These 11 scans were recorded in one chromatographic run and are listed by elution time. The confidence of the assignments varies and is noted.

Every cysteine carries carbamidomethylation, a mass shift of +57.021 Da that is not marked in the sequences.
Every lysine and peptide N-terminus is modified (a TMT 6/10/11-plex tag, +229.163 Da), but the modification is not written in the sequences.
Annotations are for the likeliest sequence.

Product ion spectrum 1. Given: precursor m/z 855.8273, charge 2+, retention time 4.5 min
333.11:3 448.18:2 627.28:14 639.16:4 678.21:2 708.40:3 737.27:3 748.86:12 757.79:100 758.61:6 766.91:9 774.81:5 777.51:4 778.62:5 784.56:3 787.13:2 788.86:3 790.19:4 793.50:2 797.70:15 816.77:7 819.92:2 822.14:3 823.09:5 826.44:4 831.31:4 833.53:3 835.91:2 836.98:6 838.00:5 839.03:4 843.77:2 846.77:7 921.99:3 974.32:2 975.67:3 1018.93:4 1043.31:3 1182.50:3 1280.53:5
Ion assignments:
ion	m/z
y3	333.11
y4	448.18
b5-H3PO4	639.16
y6	678.21
b5	737.27
y8	974.32
b10-H3PO4	1280.53
Top hit: GPAS(ph)DS(ph)ETEDASR
How sure: 0.75
Runners-up: GPAS(ph)DSET(ph)EDASR - 0.15
The doubt is over which residue is modified.

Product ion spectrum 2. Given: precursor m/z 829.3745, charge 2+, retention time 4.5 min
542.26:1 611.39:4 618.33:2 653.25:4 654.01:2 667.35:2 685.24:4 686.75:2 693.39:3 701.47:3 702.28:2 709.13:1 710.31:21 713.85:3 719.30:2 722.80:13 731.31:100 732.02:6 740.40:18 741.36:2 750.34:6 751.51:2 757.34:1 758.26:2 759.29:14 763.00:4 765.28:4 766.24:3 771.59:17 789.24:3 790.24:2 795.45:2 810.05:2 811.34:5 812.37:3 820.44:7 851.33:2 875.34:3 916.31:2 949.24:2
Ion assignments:
ion	m/z
b3-H3PO4	611.39
y5-H2O	667.35
y5	685.24
y7-H3PO4	851.33
b5-H3PO4	875.34
Top hit: RRS(ph)PS(ph)PYYSR
How sure: 0.50
Runners-up: RRS(ph)PSPYYS(ph)R - 0.35
The doubt is over which residue is modified.

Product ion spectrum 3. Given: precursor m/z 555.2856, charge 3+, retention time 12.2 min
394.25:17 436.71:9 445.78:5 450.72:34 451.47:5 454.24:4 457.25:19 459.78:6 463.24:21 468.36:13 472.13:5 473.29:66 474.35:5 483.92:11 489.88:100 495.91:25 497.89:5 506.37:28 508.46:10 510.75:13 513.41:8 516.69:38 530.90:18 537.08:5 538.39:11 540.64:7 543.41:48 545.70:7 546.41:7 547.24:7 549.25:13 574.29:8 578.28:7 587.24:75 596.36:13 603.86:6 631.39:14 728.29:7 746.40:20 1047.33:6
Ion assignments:
ion	m/z
b5-H2O^2	394.25
b6-H2O^2	450.72
b2	454.24
b6^2	459.78
b7-H3PO4^2	468.36
y2	473.29
y2 iso1	474.35
b7-H2O^2	508.46
y8-H2O^2	513.41
b8^2	545.70
b9-H3PO4^2	547.24
precursor-H2O^3	549.25
y3	574.29
b9-H2O^2	587.24
b9^2	596.36
y4	631.39
y5-H2O	728.29
y5	746.40
Top hit: SHS(ph)PSIDGTPK
How sure: 0.80
Runners-up: SHSPS(ph)IDGTPK - 0.15
The doubt is over which residue is modified.

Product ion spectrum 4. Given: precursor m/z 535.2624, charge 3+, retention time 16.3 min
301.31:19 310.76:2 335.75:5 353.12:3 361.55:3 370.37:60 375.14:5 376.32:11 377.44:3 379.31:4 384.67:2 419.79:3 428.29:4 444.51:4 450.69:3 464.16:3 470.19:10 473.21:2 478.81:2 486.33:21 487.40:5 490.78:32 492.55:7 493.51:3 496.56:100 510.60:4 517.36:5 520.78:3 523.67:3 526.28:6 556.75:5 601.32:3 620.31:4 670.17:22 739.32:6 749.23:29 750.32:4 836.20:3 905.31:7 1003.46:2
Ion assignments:
ion	m/z
y3^2	301.31
y4-H3PO4^2	335.75
y1	376.32
y1 iso1	377.44
y5-H3PO4^2	379.31
y4^2	384.67
y5^2	428.29
y2-H2O	486.33
y7^2	556.75
y3	601.32
b3	620.31
b4	749.23
b4 iso1	750.32
b6	1003.46
Top hit: DFQESS(ph)PQK
How sure: 0.99
Precursor error: -2.7 ppm

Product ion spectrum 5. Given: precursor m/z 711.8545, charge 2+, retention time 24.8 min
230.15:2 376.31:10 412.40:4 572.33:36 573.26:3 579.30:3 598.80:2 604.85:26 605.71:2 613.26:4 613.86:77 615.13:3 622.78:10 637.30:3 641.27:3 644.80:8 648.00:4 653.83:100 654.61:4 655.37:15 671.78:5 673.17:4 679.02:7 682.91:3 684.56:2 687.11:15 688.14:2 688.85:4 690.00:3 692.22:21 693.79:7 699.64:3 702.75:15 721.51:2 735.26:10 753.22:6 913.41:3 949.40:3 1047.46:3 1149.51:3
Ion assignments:
ion	m/z
y1	376.31
b2-H3PO4	412.40
y3	572.33
y3 iso1	573.26
b3-H2O	579.30
y4-H3PO4	641.27
b4	684.56
precursor-H2O^2	702.75
y4-H2O	721.51
b5-H3PO4	753.22
y6	913.41
b7-H3PO4	949.40
b7	1047.46
Top hit: S(ph)LSSS(ph)PVK
How sure: 0.90
Precursor error: -2.1 ppm

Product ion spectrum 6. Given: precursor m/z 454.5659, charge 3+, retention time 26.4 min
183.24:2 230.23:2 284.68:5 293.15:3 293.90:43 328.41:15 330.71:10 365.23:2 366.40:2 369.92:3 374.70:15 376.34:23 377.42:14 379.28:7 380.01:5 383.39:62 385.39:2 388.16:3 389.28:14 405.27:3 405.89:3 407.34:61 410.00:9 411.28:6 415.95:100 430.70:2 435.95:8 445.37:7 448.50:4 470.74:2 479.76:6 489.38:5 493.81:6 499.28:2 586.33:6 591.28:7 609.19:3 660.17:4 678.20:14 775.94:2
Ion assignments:
ion	m/z
y3^2	293.90
y4-H3PO4^2	328.41
y1	376.34
a1	383.39
b1	411.28
y2	489.38
b6^2	493.81
y3	586.33
b3-H2O	591.28
b3	609.19
b4-H3PO4	678.20
Top hit: T(ph)PTS(ph)PIK
How sure: 0.60
Runners-up: T(ph)PTS(ph)PLK - 0.35
Leucine and isoleucine cannot be told apart here.

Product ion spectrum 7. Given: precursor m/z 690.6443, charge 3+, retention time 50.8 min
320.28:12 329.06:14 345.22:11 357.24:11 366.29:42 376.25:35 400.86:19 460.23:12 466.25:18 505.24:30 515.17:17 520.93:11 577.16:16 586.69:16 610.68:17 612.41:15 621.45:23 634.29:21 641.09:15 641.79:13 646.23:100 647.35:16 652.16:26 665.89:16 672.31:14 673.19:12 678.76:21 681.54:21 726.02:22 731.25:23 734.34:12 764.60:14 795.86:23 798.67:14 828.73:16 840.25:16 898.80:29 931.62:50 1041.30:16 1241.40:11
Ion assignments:
ion	m/z
y4^2	366.29
y1	376.25
y5-H3PO4^2	400.86
y6-H3PO4^2	466.25
y2	505.24
y6^2	515.17
b8^2	586.69
b9-H3PO4^2	621.45
y3	634.29
y4	731.25
b11-H3PO4^2	734.34
b12-H3PO4^2 or y12-H3PO4^2	798.67
b5	840.25
b7	1041.30
b9-H3PO4	1241.40
Top hit: FGEYNSNMS(ph)PEEK
How sure: 0.99
Precursor error: -5.2 ppm

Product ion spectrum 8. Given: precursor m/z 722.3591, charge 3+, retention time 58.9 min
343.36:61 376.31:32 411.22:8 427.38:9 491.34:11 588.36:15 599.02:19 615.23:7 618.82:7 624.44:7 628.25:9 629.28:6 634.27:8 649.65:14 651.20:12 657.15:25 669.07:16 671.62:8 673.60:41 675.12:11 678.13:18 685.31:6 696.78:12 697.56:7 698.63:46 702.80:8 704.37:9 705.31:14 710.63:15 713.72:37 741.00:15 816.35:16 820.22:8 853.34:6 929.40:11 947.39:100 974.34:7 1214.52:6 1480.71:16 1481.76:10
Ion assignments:
ion	m/z
y4^2	343.36
y1	376.31
b1	411.22
y6^2	427.38
y2	491.34
y3	588.36
y9^2	618.82
a4	634.27
b10^2	657.15
y10^2	675.12
y4	685.31
b11-H2O^2 or b11-NH3^2	696.78
b11^2	705.31
b12^2	741.00
b6	816.35
b7	929.40
b10-H3PO4	1214.52
b12	1480.71
b12 iso1	1481.76
Top hit: T(ph)PGPPGLTTT(ph)PAPPDK
How sure: 0.45
Runners-up: T(ph)PGPPGLTT(ph)TPAPPDK - 0.30; T(ph)PGPPGLT(ph)TTPAPPDK - 0.20
The doubt is over which residue is modified.

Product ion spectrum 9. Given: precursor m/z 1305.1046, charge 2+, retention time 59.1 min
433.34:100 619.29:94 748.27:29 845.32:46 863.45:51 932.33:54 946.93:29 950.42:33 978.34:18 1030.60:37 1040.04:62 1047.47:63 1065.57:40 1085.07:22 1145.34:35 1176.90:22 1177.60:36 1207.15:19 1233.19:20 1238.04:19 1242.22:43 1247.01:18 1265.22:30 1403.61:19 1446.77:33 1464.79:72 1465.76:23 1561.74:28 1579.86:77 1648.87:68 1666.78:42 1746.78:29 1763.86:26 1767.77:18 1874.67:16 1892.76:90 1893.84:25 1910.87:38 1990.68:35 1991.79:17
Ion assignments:
ion	m/z
y2	433.34
y4 or b3	619.29
b4	748.27
y6	863.45
b6-H3PO4	932.33
b12-H3PO4^2 or y13-H3PO4^2	946.93
y7	978.34
b6	1030.60
b14-H3PO4^2	1040.04
b7-H3PO4	1047.47
y15-H3PO4^2	1085.07
b7	1145.34
y9	1464.79
y9 iso1	1465.76
y10-H2O	1561.74
y10	1579.86
b10-H3PO4	1648.87
b10	1746.78
y12-H3PO4	1763.86
y13-H3PO4 or b12-H3PO4	1892.76
y13	1990.68
y13 iso1	1991.79
Top hit: LFEES(ph)DDKEDEDADGK
How sure: 0.99
Precursor error: -3.5 ppm

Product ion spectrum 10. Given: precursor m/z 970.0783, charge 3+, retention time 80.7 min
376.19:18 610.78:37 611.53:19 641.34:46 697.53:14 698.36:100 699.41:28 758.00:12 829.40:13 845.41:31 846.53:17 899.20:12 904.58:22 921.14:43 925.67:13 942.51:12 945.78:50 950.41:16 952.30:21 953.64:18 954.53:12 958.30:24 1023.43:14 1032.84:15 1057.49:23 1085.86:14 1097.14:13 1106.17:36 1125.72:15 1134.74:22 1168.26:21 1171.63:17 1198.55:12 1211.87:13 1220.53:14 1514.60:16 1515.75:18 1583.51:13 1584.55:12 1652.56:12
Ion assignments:
ion	m/z
y1	376.19
y9^2	610.78
y4	641.34
y5	698.36
y5 iso1	699.41
b11^2	758.00
y6	845.41
y6 iso1	846.53
y16-H3PO4^2	904.58
y16^2	953.64
b16-H2O^2	1023.43
b16^2	1032.84
b18-H3PO4^2	1085.86
b17^2	1106.17
b18^2	1134.74
y9	1220.53
b11	1514.60
b11 iso1	1515.75
b12-H2O	1583.51
b12-H2O iso1	1584.55
Top hit: FNS(ph)ESESGS(ph)EASSPDYFGPPAK
How sure: 0.20
Runners-up: FNS(ph)ES(ph)ESGSEASSPDYFGPPAK - 0.15; FNS(ph)ESES(ph)GSEASSPDYFGPPAK - 0.10; FNSES(ph)ESGS(ph)EASSPDYFGPPAK - 0.10
The doubt is over which residue is modified.

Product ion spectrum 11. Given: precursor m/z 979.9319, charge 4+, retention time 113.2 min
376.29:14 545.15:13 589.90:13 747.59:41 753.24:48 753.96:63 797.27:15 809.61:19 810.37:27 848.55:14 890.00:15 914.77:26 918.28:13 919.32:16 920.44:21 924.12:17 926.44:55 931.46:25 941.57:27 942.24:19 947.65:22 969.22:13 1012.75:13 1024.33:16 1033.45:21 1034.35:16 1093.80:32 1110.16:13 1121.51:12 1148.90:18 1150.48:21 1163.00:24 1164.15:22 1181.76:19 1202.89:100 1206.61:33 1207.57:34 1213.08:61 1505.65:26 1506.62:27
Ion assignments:
ion	m/z
b3	545.15
b11^2	747.59
y13^2	753.24
b14^2	890.00
b6	918.28
y8-NH3	931.46
b15^2 or y16^2	947.65
y17^2	1012.75
b7	1033.45
b7 iso1	1034.35
b17^2	1093.80
b18^2	1150.48
y20^2	1163.00
b19^2	1206.61
y13	1505.65
y13 iso1	1506.62
Top hit: ALMDEEDMDDVVDADEYLIPQQGFFSS(ph)PSTSR
How sure: 0.50
Runners-up: ALMDEEDMDDVVDADEYLIPQQGFFSSPSTS(ph)R - 0.15; ALMDEEDMDDVVDADEYLIPQQGFFSSPS(ph)TSR - 0.10; ALMDEEDMDDVVDADEYLIPQQGFFS(ph)SPSTSR - 0.10
The doubt is over which residue is modified.

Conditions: Sample: Homo sapiens. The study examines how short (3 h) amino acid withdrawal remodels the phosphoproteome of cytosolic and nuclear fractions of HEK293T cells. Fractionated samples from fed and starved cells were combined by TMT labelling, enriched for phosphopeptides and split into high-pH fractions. Sample conditions: strain: HEK293T; material: cells; extract: phosphopeptide enrichment (Fe-NTA); fraction: 4. Digestion protease: trypsin. Instrument: Orbitrap Fusion Lumos (fragmentation by CID). Fragment m/z values are accurate only to about 0.5.